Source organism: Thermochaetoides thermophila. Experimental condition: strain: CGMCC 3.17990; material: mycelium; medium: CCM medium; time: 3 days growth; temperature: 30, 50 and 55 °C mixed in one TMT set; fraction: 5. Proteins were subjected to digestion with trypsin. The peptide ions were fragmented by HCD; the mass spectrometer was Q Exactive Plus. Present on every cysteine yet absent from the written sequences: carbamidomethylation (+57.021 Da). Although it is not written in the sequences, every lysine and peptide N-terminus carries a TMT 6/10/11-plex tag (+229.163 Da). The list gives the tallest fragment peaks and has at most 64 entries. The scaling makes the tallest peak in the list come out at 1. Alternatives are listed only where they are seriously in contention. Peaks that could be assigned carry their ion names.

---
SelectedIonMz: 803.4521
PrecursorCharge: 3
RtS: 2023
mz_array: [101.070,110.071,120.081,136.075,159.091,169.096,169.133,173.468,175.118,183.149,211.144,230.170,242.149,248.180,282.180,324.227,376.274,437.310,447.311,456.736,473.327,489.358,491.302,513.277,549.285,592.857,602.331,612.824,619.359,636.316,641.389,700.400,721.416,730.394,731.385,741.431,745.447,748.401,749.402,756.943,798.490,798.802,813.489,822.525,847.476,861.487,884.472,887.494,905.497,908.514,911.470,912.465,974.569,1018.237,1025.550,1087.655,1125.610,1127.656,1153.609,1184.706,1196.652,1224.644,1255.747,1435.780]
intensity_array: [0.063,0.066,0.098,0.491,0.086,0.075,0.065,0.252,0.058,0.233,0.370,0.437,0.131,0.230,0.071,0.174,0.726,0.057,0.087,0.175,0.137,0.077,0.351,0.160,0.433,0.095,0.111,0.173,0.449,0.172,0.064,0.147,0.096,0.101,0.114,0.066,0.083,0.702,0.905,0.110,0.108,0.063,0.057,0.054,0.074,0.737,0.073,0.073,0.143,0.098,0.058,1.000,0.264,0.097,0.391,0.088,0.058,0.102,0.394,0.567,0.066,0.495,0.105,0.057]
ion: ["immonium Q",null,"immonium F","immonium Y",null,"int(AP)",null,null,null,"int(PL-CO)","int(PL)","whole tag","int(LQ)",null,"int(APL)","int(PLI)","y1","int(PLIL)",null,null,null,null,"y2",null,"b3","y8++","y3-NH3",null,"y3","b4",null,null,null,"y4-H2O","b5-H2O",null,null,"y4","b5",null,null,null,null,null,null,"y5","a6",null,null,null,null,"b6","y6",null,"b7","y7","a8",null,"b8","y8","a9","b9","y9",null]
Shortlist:
1. GFN[Deamidated]SIYLQAPLILEQDK (0.98)
Molecular formula: C106[13C]8H180N22[15N]2O32
Calculated monoisotopic mass: 2407.3405 Da
Precursor error: -2.5 ppm
Share of listed intensity explained: 77%
Source protein: Hemerythrin-like domain-containing protein (CTHT_0055400, G0SC01)
Location: 79-95
Order not shown by the fragments: G1-N3